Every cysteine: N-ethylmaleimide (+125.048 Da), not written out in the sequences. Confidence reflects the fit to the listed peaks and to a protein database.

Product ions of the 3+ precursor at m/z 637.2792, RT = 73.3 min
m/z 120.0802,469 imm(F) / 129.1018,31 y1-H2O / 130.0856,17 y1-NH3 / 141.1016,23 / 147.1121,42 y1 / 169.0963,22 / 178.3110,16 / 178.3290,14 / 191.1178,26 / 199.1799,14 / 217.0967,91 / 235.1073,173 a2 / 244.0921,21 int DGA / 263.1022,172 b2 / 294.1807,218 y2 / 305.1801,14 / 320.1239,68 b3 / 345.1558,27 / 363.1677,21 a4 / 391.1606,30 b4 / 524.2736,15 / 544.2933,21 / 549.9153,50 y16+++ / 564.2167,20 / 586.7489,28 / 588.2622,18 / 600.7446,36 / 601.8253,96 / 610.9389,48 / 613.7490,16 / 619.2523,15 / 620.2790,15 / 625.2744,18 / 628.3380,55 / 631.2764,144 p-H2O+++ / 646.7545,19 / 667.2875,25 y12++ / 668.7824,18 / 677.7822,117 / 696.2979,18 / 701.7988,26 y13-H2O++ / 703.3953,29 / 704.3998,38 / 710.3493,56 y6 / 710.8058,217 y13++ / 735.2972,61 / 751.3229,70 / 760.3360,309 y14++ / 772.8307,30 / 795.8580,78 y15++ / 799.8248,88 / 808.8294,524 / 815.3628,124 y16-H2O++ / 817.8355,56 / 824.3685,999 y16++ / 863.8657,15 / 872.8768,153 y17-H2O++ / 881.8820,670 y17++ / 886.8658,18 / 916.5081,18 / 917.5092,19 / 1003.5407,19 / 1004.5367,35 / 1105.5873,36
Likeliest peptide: FDGAVSSALANEPGFDFK and a calcium ion in place of two protons (+37.947 Da), position not fixed by the fragments (confidence 90%)

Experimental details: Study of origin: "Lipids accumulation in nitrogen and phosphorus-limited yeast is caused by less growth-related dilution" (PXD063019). Organisms in this study: Yarrowia lipolytica and Rhodotorula toruloides. Sample conditions: strain: IFO0880; material: cells; method: label-free data-dependent acquisition, Orbitrap Fusion Lumos. For digestion, trypsin was used. Fragmentation technique: HCD.